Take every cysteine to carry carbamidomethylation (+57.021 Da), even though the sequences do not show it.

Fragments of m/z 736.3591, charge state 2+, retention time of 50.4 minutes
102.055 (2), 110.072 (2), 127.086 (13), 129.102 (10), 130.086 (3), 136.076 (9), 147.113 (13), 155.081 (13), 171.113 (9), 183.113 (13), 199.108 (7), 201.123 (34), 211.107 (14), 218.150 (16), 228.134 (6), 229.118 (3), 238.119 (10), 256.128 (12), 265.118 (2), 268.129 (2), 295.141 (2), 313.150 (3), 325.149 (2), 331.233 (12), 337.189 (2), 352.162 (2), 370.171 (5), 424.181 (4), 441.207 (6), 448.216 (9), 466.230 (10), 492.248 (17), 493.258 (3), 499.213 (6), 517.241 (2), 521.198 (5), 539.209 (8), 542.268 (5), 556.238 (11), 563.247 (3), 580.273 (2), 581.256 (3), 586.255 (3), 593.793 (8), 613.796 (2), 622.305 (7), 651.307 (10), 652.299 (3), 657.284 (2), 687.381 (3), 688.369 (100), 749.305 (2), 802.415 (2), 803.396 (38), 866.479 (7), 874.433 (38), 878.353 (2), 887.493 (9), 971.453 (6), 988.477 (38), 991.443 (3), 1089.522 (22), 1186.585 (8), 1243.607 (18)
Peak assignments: no assignments
Possible sequences: unassigned
Precursor neutral mass: 1470.704 Da

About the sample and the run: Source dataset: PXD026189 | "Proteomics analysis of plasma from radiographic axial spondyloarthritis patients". Biological source: Homo sapiens. The sample: material: depleted plasma; treatment: adalimumab; clinical group: axial spondyloarthritis, non-responder. Digest: trypsin. Source instrument: Q Exactive HF.